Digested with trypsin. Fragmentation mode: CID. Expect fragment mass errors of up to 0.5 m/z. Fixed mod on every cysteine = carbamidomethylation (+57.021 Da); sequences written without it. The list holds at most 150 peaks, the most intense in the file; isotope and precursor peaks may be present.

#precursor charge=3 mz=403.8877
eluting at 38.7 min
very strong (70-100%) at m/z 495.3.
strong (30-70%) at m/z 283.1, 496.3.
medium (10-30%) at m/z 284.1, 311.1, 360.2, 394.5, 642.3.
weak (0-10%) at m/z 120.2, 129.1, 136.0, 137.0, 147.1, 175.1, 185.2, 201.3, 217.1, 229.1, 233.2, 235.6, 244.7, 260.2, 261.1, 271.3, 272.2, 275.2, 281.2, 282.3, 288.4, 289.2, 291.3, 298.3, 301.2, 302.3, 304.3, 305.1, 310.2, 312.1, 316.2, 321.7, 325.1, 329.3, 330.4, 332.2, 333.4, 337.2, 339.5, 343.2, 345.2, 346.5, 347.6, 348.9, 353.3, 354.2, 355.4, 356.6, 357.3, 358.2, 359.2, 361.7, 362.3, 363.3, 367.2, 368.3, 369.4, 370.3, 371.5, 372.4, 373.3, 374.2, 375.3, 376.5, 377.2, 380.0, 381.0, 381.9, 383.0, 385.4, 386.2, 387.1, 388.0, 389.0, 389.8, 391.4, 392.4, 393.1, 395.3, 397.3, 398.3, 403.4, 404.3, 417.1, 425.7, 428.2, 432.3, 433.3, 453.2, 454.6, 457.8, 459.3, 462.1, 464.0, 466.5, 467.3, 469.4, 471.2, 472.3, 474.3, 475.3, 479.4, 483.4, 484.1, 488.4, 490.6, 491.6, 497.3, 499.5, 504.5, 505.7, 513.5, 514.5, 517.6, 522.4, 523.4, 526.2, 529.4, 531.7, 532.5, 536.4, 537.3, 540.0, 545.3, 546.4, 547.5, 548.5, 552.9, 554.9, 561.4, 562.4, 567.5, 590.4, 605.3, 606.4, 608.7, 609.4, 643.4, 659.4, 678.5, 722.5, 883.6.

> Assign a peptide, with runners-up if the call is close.
FLHPNLQGQR - 99%

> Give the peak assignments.
495.3  b4
496.3  b4 iso1
360.2  y3
425.7  b7^2
361.7  b6^2
370.3  a3
488.4  y4
233.2  a2
475.3  y8^2
722.5  b6